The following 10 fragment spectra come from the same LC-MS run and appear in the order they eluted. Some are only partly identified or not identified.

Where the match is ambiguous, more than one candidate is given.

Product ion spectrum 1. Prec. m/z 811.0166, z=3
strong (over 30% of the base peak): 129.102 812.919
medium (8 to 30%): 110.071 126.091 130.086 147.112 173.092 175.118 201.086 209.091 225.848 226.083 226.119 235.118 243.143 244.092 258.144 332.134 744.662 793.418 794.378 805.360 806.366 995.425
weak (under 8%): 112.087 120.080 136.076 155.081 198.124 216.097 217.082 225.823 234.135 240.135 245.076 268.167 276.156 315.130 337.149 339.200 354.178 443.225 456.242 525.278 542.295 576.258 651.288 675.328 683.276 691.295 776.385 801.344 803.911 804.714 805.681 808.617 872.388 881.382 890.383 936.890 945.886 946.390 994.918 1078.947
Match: none found

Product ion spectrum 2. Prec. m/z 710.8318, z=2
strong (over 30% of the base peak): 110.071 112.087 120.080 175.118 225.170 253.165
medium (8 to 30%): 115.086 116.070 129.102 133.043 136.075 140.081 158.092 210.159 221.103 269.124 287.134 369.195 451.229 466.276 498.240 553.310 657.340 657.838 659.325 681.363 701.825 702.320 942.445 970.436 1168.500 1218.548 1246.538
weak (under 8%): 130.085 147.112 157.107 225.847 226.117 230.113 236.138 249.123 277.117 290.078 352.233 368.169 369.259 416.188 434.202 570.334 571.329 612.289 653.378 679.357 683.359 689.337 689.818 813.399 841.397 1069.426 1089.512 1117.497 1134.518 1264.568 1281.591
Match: not identified

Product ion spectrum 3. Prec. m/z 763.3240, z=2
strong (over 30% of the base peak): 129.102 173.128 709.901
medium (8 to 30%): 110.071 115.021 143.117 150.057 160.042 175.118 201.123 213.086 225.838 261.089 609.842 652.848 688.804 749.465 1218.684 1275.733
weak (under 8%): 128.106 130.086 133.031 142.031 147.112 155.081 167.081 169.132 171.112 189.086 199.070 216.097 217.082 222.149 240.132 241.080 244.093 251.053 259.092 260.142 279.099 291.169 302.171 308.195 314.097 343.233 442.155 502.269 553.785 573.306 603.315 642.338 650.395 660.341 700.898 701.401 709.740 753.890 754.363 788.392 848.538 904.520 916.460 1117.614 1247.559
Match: MKLEASQQN[Deamidated]SEEM
Posterior probability: 95%
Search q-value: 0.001; Species: Homo sapiens; Order not shown by the fragments: M1-K2, L3-E4, N9-E11
Peak annotations:
  150.057 y1
  260.142 b2
  261.089 y2-H2O
  279.099 y2
  502.269 b4
  573.306 b5
  642.338 b6-H2O
  660.341 b6
  688.804 b12(2+)
  788.392 b7
  916.460 b8
  1247.559 b11

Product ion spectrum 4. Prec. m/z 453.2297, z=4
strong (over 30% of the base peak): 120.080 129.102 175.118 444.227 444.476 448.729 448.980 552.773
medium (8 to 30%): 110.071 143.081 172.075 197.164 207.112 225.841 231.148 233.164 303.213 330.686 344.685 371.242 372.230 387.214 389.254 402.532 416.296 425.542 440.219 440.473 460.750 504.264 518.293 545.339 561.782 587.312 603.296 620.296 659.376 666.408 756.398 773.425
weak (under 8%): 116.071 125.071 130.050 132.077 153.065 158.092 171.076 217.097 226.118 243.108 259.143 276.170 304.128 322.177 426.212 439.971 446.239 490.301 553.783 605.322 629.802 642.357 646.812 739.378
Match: KFLESTD[Dehydrated]SFNNELKR
Posterior probability: 45%
Could also be: KFLEST[Dehydrated]DSFNNELKR, probability 40%
These differ only in where the modification sits.
Species: Homo sapiens
Peak annotations, assuming the first:
  120.080 Imm-F
  158.092 y1-NH3
  175.118 y1
  259.143 b2-NH3
  276.170 b2
  303.213 y2
  344.685 b6-H2O(2+)
  371.242 b3-H2O
  372.230 b3-NH3
  387.214 y6(2+)
  389.254 b3
  402.532 y10(3+)
  416.296 y3
  448.729 parent-H2O(4+)
  448.980 parent-NH3(4+)
  460.750 y7(2+)
  490.301 a4
  504.264 y8(2+)
  518.293 b4
  545.339 y4
  552.773 y9(2+)
  587.312 b5-H2O
  603.296 y10(2+)
  605.322 b5
  642.357 y5-NH3
  646.812 y11(2+)
  659.376 y5
  756.398 y6-NH3
  773.425 y6

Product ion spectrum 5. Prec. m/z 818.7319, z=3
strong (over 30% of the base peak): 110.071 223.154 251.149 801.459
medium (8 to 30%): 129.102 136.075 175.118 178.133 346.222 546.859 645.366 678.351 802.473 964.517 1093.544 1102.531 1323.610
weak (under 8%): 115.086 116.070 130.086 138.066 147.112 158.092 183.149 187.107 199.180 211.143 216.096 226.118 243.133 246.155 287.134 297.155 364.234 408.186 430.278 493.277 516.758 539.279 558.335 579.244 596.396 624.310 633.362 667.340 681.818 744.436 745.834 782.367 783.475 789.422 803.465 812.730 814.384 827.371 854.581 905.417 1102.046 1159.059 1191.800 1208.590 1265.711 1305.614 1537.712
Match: HIIEN[Ammonia-loss]AKQDVDDEYGVSQALAR
Posterior probability: 40%
Could also be: HIIENAKQ[Ammonia-loss]DVDDEYGVSQALAR, probability 35%
These differ only in where the modification sits.
Peak annotations, assuming the first:
  110.071 Imm-H
  136.075 Imm-Y
  158.092 y1-NH3
  175.118 y1
  187.107 int(VS)
  216.096 int(SQ)
  223.154 a2
  243.133 int(IE)
  246.155 y2
  251.149 b2
  287.134 b5-NH3(2+)
  297.155 int(N[Ammonia-loss]AK)
  346.222 b3-H2O
  364.234 b3
  430.278 y4
  493.277 b4
  516.758 b9(2+)
  558.335 y5
  645.366 y6
  744.436 y7
  745.834 b13(2+)
  789.422 b7
  801.459 y8
  812.730 parent-H2O(3+)
  827.371 b14(2+)
  905.417 b16(2+)
  964.517 y9
  1102.531 y20(2+)
  1159.059 y21(2+)
  1208.590 y11
  1305.614 y12-H2O
  1323.610 y12
  1537.712 y14

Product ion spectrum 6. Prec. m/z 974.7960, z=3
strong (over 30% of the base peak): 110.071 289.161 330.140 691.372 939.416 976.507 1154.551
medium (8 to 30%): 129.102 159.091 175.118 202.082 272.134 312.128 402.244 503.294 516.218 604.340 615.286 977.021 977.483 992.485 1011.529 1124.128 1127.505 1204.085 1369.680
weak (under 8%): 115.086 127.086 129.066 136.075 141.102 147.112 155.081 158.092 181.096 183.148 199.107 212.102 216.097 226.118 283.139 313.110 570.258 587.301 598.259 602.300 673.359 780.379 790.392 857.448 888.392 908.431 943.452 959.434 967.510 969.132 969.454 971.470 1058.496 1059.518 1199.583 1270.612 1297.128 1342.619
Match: NSQWVPTLPNSSHHLDAVPC[Trioxidation]STTINR
Posterior probability: 40%
Peak annotations:
  110.071 Imm-H
  158.092 y1-NH3
  159.091 Imm-W
  175.118 y1
  181.096 int(PT-H2O)
  199.107 int(PT)
  202.082 b2
  212.102 int(PN)
  216.097 int(SQ)
  272.134 y2-NH3
  289.161 y2
  312.128 b3-H2O
  313.110 b3-NH3
  330.140 b3
  402.244 y3
  503.294 y4
  516.218 b4
  598.259 b5-NH3
  604.340 y5
  615.286 b5
  673.359 y6-H2O
  691.372 y6
  939.416 y8
  992.485 b18(2+)
  1154.551 y21(2+)
  1204.085 y22(2+)
  1297.128 y23(2+)

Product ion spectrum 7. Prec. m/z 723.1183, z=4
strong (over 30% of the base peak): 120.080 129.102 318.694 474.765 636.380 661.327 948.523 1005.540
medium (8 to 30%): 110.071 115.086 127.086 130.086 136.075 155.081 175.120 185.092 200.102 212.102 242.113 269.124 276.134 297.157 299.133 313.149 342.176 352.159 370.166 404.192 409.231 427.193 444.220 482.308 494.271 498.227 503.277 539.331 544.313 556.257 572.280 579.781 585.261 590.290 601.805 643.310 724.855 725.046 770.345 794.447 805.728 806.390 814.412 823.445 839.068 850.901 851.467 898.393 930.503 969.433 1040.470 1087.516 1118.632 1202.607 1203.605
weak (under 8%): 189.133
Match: AGFQSVAPSGGAGASGGAGAAAALGPGGTPGPPVR[Methyl]
Posterior probability: 40%
Peak annotations:
  120.080 Imm-F
  127.086 int(GP-CO)
  155.081 int(GP)
  185.092 int(PS)
  189.133 y1
  200.102 int(AGA)
  212.102 int(GPG)
  242.113 int(PSG)
  269.124 int(GPGG)
  276.134 b3
  299.133 int(PSGG)
  313.149 int(APSG)
  318.694 y6(2+)
  404.192 b4
  427.193 int(PSGGAG)
  474.765 y10(2+)
  482.308 y4
  494.271 y11-H2O(2+)
  503.277 y11(2+)
  539.331 y5
  572.280 b6-H2O
  590.290 b6
  636.380 y6
  643.310 b7-H2O
  661.327 b7
  794.447 y8
  851.467 y9
  948.523 y10
  1005.540 y11
  1087.516 b13
  1118.632 y12

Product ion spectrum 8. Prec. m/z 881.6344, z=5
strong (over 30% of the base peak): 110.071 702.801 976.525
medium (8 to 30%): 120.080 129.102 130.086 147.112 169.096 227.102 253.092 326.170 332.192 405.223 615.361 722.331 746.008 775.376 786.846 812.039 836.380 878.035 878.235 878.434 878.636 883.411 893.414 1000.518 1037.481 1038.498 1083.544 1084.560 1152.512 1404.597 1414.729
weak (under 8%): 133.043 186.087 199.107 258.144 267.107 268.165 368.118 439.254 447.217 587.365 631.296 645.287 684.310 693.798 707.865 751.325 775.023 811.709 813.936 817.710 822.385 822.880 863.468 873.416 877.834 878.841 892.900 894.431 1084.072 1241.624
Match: RTFPLC[Carbamidomethyl]FDDHDPAVIHENASQPEVLVPIRLDMEIDGQK with an M+2 precursor
Posterior probability: 75%
Could also be: RTFPLC[Carbamidomethyl]FDDHDPAVIHEN[Deamidated]ASQPEVLVPIRLDMEIDGQK with an M+1 precursor, probability 20%; RTFPLC[Carbamidomethyl]FDDHDPAVIHENASQ[Deamidated]PEVLVPIRLDMEIDGQK with an M+1 precursor, probability 5%
Deamidation and a 13C precursor both add about 1 Da.
Species: Homo sapiens
Peak annotations, assuming the first:
  110.071 Imm-H
  120.080 Imm-F
  129.102 y1-H2O
  130.086 y1-NH3
  133.043 Imm-C(cam)
  147.112 y1
  169.096 int(PA)
  186.087 int(NA)
  199.107 int(PE-CO)
  227.102 int(PE)
  253.092 int(DH)
  258.144 y2-NH3
  267.107 int(HE)
  268.165 int(PAV)
  326.170 int(PEV)
  332.192 y3
  368.118 int(DDH)
  405.223 b3
  439.254 int(PEVL)
  447.217 y4
  587.365 a5
  615.361 b5
  645.287 b10(2+)
  684.310 b17(3+)
  693.798 b11-H2O(2+)
  702.801 b11(2+)
  707.865 y12(2+)
  722.331 b18(3+)
  746.008 b19(3+)
  751.325 b12(2+)
  775.023 b20(3+)
  786.846 b13(2+)
  813.936 y14(2+)
  817.710 b21(3+)
  836.380 b14(2+)
  877.834 parent-NH3(5+)
  878.035 parent-NH3(5+)+i
  878.235 parent-NH3(5+)+2i
  878.434 parent-NH3(5+)+3i
  976.525 y17(2+)
  1037.481 b8
  1084.072 y19(2+)
  1152.512 b9
  1404.597 b11
  1414.729 y12

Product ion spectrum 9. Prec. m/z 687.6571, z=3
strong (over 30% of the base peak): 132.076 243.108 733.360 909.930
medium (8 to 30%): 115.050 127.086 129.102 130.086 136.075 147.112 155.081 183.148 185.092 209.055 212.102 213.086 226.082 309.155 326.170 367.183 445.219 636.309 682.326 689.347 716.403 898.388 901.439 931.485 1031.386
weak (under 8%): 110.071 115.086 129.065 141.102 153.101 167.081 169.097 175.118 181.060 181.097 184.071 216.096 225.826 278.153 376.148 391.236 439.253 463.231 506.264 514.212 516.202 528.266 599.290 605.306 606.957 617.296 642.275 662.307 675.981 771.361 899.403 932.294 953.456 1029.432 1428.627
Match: NQPDYYEVVSQPIDLMK, carrying a sodium ion in place of a proton (+21.982 Da) at an undetermined site
Posterior probability: 40%
Peak annotations:
  129.102 y1-H2O
  130.086 y1-NH3
  136.075 Imm-Y
  147.112 y1
  226.082 b2-NH3
  243.108 b2
  278.153 y2
  326.170 int(PID)
  376.148 int(PDY)
  391.236 y3
  439.253 int(PIDL)
  506.264 y4
  606.957 y15(3+)
  716.403 y6
  909.930 y15(2+)
  931.485 y8

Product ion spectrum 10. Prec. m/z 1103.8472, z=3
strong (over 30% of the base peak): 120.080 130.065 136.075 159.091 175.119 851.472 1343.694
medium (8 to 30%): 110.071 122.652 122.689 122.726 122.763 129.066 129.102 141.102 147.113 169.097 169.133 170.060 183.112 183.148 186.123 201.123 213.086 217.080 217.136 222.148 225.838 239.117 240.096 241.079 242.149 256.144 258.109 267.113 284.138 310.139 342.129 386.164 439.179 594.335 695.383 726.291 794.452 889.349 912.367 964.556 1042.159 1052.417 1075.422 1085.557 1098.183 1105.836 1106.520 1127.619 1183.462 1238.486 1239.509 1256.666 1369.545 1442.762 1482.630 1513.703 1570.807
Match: WPPDETGEYYMLQEQVSEYLGVTSFK[Carbamidomethyl]R
Posterior probability: 70%
Peak annotations:
  120.080 Imm-F
  136.075 Imm-Y
  159.091 Imm-W
  175.119 y1
  183.112 int(VT-H2O)
  201.123 int(VT)
  213.086 int(PD)
  217.080 int(SE)
  240.096 int(QE-H2O)
  242.149 int(LQ)
  256.144 a2
  258.109 int(QE)
  284.138 b2
  310.139 int(PPD)
  342.129 int(PDE)
  386.164 int(QEQ)
  439.179 int(PPDE)
  594.335 y4
  695.383 y5
  794.452 y6
  851.472 y7
  912.367 b8
  964.556 y8
  1075.422 b9
  1098.183 parent-NH3(3+)
  1127.619 y9
  1238.486 b10
  1256.666 y10
  1343.694 y11
  1369.545 b11
  1442.762 y12
  1482.630 b12
  1513.703 y25(2+)
  1570.807 y13

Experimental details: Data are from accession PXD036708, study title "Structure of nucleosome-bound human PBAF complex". Origin (species): Homo sapiens. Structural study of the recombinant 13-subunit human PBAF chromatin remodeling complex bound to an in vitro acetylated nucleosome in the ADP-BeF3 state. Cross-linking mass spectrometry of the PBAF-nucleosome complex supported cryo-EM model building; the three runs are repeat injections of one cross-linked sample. Sample conditions: strain: Expi293F; material: purified recombinant PBAF complex bound to acetylated nucleosome; treatment: DSS cross-linking with ADP-BeF3. The digesting enzyme was trypsin. Spectra were recorded on Q Exactive using HCD fragmentation.